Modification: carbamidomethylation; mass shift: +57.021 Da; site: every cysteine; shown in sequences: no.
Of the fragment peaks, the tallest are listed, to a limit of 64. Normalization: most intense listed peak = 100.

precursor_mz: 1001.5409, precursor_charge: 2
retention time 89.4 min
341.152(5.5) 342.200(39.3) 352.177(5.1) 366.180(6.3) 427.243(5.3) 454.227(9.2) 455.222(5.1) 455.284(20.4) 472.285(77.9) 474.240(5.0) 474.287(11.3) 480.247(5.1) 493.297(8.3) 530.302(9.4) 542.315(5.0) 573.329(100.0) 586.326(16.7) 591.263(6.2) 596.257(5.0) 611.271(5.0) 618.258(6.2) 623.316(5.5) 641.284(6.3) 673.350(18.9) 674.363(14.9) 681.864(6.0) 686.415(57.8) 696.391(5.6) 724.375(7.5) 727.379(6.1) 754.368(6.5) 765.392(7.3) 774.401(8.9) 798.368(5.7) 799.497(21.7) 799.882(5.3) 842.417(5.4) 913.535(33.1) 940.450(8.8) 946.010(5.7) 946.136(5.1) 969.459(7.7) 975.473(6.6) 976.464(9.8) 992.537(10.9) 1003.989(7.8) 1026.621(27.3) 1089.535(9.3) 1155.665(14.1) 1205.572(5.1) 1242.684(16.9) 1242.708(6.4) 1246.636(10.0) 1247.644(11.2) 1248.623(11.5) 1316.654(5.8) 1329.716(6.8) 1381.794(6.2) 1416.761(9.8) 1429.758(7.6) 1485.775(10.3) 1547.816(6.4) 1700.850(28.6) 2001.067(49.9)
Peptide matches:
1. LVELMSSSELNILTPSLR [secure]
Modified residues: none
Molecular formula: C87H152N22O29S
Mass error: -7.2 ppm
Explained intensity: 58%
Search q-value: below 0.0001
Protein match: Importin subunit alpha-8 (KPNA7, C1JZ66)
Location: 285-302
Protein's organism: Bos taurus
Residues the ladder does not order: L1-E3, P15-R18
Peak identities:
341.152(5.5)[unknown] 342.200(39.3)[b3] 352.177(5.1)[unknown] 366.180(6.3)[unknown] 427.243(5.3)[unknown] 454.227(9.2)[unknown] 455.222(5.1)[unknown] 455.284(20.4)[b4] 472.285(77.9)[y4] 474.240(5.0)[unknown] 474.287(11.3)[unknown] 480.247(5.1)[unknown] 493.297(8.3)[unknown] 530.302(9.4)[unknown] 542.315(5.0)[unknown] 573.329(100.0)[y5] 586.326(16.7)[b5] 591.263(6.2)[unknown] 596.257(5.0)[unknown] 611.271(5.0)[unknown] 618.258(6.2)[unknown] 623.316(5.5)[unknown] 641.284(6.3)[unknown] 673.350(18.9)[b6] 674.363(14.9)[unknown] 681.864(6.0)[unknown] 686.415(57.8)[y6] 696.391(5.6)[unknown] 724.375(7.5)[unknown] 727.379(6.1)[unknown] 754.368(6.5)[unknown] 765.392(7.3)[y14-H2O 2+] 774.401(8.9)[y14 2+] 798.368(5.7)[unknown] 799.497(21.7)[y7] 799.882(5.3)[unknown] 842.417(5.4)[unknown] 913.535(33.1)[y8] 940.450(8.8)[unknown] 946.010(5.7)[unknown] 946.136(5.1)[unknown] 969.459(7.7)[unknown] 975.473(6.6)[unknown] 976.464(9.8)[b9] 992.537(10.9)[prec-H2O 2+] 1003.989(7.8)[unknown] 1026.621(27.3)[y9] 1089.535(9.3)[b10] 1155.665(14.1)[y10] 1205.572(5.1)[unknown] 1242.684(16.9)[unknown] 1242.708(6.4)[y11] 1246.636(10.0)[unknown] 1247.644(11.2)[unknown] 1248.623(11.5)[unknown] 1316.654(5.8)[b12] 1329.716(6.8)[y12] 1381.794(6.2)[unknown] 1416.761(9.8)[y13] 1429.758(7.6)[b13] 1485.775(10.3)[unknown] 1547.816(6.4)[y14] 1700.850(28.6)[unknown] 2001.067(49.9)[unknown]

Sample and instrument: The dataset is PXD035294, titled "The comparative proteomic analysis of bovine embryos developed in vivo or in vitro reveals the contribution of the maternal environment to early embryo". The sample material stems from Bos taurus. Proteins were cut into peptides with trypsin. For these measurements the instrument was timsTOF.